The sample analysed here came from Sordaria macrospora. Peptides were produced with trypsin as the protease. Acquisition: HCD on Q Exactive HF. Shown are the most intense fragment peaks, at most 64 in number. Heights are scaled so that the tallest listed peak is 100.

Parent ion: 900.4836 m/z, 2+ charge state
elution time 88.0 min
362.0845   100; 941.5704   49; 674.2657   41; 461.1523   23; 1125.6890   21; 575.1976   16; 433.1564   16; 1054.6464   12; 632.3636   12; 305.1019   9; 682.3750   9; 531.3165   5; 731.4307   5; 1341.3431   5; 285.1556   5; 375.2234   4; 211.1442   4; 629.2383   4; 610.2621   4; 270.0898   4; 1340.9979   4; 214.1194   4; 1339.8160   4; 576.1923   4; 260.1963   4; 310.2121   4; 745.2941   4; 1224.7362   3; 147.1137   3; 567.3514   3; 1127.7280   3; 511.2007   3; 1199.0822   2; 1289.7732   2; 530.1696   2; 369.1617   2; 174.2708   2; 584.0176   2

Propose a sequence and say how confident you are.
{"C(+57.02)AMVNVALPLVTGVDLK": "good, 90%"}

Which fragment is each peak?
  941.57 y9
  1125.69 y11
  1054.65 y10
  632.36 y6
  531.32 y5
  731.43 y7
  285.16 int. NVA
  375.22 y3
  260.20 y2
  310.21 int. PLV
  1224.74 y12
  147.11 y1
  567.35 int. PLVTGV

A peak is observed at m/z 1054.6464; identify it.
For m/z 1054.6464, the assignment is y10: the last 10 residues (LPLVTGVDLK), charge 1+.